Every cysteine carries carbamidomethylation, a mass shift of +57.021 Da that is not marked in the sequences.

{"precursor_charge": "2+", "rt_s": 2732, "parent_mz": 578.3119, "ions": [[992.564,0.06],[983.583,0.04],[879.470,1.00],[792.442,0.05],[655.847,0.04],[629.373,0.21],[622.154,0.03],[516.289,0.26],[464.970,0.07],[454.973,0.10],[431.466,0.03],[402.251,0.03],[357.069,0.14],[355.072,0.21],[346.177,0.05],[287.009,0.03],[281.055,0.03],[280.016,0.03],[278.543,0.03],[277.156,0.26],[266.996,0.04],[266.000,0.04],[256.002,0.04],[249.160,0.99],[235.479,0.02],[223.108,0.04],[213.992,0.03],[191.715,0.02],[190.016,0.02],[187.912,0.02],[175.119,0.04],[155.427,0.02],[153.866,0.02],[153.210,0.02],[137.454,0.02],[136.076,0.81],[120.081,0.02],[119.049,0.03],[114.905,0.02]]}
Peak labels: 136.076 is imm Y | 175.119 is y(1) | 249.160 is a(2) | 277.156 is b(2) | 346.177 is b(3)-H2O | 402.251 is y(3) | 516.289 is y(4) | 629.373 is y(5) | 792.442 is y(6) | 879.470 is y(7) | 992.564 is y(8)
Peptide: YLSYLNNLR
Est. probability: 0.99
Modified residues: none; Calculated mass: 1154.6084 Da; Error: +0.7 ppm; Source protein: Anaphase-promoting complex subunit 5 (ANAPC5, Q9UJX4); Observed mass: 1154.609 Da; Order not fixed by the main ion series: N7-L8

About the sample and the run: The sample was sourced from Homo sapiens. The peptide ions were fragmented by HCD.